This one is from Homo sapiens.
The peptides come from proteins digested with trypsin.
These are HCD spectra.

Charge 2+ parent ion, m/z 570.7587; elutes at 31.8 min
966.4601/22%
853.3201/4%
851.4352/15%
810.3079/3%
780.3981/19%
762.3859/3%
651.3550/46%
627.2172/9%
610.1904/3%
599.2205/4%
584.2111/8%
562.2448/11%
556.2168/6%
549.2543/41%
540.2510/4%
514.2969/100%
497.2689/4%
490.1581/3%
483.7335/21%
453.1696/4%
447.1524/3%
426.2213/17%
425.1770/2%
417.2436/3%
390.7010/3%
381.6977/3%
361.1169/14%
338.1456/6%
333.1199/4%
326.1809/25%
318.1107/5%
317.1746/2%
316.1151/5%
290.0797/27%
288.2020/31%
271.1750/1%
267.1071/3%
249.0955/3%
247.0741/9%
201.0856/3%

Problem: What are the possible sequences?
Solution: (carb)-MDAEHPELR
Probability: 99%

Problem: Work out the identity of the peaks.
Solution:
514.2969  y4
651.3550  y5
288.2020  y2
290.0797  b2
326.1809  y5^2
966.4601  y8
483.7335  y8^2
780.3981  y6
426.2213  y7^2
851.4352  y7
361.1169  b3
562.2448  parent-NH3^2
627.2172  b5
338.1456  int(AEH)
316.1151  int(DAE)
453.1696  int(DAEH)
333.1199  a3
497.2689  y4-NH3
599.2205  a5
390.7010  y6^2
762.3859  y6-H2O
201.0856  int(AE)
249.0955  int(EH-H2O)
267.1071  int(EH)
417.2436  y3
381.6977  y6-H2O^2
490.1581  b4
317.1746  y5-H2O^2
271.1750  y2-NH3

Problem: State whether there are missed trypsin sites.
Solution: The peptide contains none.